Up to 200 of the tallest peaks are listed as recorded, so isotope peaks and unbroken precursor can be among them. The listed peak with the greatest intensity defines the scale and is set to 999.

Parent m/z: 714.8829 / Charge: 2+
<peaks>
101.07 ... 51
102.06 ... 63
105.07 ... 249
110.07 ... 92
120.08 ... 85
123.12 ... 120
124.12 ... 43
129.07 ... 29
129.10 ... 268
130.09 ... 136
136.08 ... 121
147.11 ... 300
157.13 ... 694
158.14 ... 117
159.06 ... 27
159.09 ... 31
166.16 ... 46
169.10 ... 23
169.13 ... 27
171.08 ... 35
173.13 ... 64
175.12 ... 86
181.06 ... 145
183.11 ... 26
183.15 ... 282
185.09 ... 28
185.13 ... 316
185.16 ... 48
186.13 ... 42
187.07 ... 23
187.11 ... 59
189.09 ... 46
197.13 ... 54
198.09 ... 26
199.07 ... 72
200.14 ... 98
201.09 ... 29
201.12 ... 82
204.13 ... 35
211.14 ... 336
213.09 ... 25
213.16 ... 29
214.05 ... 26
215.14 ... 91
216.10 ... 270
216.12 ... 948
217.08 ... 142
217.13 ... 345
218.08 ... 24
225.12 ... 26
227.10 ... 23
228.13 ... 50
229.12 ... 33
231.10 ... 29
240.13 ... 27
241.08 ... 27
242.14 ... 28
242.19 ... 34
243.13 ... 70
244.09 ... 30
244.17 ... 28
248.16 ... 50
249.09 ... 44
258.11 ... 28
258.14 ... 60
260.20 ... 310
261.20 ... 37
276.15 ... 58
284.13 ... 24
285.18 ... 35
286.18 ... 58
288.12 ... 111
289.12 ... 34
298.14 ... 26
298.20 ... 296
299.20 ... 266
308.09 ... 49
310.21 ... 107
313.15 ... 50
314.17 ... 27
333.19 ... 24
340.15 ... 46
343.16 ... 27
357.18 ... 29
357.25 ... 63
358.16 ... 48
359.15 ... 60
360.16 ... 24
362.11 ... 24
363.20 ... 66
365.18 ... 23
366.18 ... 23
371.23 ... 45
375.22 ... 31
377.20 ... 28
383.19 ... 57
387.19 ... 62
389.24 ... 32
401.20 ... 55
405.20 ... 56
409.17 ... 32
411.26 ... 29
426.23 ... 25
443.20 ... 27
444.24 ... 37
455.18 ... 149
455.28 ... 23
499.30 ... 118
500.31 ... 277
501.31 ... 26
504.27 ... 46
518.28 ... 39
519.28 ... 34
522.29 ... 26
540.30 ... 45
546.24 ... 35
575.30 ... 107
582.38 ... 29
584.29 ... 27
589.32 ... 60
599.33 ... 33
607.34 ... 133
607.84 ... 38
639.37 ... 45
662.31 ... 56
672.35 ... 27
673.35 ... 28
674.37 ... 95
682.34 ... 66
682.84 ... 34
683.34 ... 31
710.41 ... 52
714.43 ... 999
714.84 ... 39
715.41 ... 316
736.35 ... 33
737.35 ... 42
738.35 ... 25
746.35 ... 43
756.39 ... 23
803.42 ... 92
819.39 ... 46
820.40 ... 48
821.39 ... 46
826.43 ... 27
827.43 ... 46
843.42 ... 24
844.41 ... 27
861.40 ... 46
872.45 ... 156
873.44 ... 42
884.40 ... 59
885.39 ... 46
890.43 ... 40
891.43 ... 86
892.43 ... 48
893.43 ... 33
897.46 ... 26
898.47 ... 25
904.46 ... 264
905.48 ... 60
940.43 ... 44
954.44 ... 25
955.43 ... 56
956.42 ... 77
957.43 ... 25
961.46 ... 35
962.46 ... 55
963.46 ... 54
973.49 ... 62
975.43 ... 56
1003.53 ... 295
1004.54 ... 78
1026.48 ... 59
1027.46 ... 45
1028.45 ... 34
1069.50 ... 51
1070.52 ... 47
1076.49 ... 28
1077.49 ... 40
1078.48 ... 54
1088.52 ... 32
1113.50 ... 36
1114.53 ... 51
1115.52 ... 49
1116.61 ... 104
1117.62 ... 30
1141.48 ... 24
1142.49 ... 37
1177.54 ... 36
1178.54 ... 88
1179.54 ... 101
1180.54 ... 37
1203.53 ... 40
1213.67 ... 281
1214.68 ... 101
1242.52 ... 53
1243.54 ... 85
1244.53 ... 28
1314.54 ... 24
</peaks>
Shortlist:
- SQPLVTEVAVEEK, 0.99
Chemical formula: C62H105N15O23
Monoisotopic mass: 1427.7508 Da
Intensity explained: 21%
Bonds covered: 11 of 12
From protein: A kinase (PRKA) anchor protein 12b (akap12b, A0A0R4IC31)
Location: 1000-1012
Neutral mass: 1427.751 Da
Cleavage: one end was not made by the enzyme
Fragment annotation:
147.11 → y1
1003.53 → y9
1213.67 → y11
216.10 → b2
129.10 → y1-H2O
904.46 → y8
130.09 → y1-NH3
607.34 → y11²⁺
310.21 → int(PLV)
575.30 → y5
1116.61 → y10
1214.68 → y11 isotope
674.37 → y6
803.42 → y7
1004.54 → y9 isotope
199.07 → b2-NH3
102.06 → imm E
387.19 → y3-H2O
258.14 → y2-H2O
276.15 → y2
405.20 → y3
401.20 → int(TEVA)
101.07 → imm Q
313.15 → b3
358.16 → int(VEE)
504.27 → y4
340.15 → int(VEE-H2O)
639.37 → int(PLVTEV)
607.84 → y11²⁺ isotope
1117.62 → y10 isotope
411.26 → int(PLVT)
198.09 → b2-H2O
426.23 → b4

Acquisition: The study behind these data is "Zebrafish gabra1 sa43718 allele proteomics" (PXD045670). The sample comes from Danio rerio. Sample conditions: material: whole brain homogenate. Digestion was done with trypsin. Source instrument: Q Exactive.